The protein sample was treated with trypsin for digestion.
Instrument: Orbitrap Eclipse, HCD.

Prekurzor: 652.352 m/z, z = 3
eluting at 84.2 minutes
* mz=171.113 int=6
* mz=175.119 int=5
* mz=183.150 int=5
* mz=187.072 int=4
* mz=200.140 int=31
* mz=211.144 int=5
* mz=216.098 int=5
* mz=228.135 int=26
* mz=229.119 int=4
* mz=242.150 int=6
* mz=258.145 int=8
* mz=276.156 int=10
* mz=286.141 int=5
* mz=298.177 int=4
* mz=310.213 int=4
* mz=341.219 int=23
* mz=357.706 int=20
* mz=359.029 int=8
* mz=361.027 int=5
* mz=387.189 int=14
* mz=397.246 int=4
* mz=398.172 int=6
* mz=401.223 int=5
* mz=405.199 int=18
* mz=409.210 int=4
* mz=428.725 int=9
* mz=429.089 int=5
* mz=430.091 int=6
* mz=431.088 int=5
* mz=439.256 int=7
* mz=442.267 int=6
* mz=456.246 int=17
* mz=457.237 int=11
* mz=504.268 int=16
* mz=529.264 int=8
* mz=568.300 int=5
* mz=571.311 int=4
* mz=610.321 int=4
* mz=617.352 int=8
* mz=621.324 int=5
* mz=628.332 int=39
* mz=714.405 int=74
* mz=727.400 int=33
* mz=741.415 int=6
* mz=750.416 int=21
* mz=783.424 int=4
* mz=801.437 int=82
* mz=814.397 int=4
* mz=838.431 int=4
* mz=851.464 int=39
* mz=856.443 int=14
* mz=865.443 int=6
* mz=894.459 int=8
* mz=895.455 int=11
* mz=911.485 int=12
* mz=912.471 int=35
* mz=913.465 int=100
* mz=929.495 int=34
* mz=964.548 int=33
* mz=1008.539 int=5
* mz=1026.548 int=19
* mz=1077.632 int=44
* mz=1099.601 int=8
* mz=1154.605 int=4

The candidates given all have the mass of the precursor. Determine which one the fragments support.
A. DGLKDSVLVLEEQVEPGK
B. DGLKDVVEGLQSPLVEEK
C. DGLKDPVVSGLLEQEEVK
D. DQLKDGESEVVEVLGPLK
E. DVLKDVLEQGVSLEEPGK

Answer: B

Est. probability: 99%
Labelled peaks:
913.465,b9
801.437,y7
714.405,y6
628.332,b6
912.471,y8-NH3
929.495,y8
727.400,b7
357.706,y6++
1026.548,b10
405.199,y3
456.246,y8-H2O++
504.268,y4
387.189,y3-H2O
856.443,b8
911.485,y8-H2O
895.455,b9-H2O
457.237,b9++
276.156,y2
428.725,b8++
617.352,y5
258.145,a3
529.264,b5
1099.601,y10
439.256,int. PLVE
242.150,int. LQ
442.267,int. KDVV
171.113,int. GL
216.098,int. QS
621.324,b12++
401.223,y7++
211.144,int. PL
568.300,int. PLVEE
286.141,b3
1008.539,b10-H2O
183.150,int. PL-CO
1154.605,b11
310.213,int. PLV
838.431,b8-H2O
187.072,int. EG
298.177,int. SPL
783.424,y7-H2O
229.119,int. VE
397.246,int. SPLV
610.321,b6-H2O
Further peaks fit a co-eluting peptide: NILLTGATGFLGK (2+), giving b2 228.135, b3 341.219, y8 750.416, y9 851.464, y10 964.548, y11 1077.632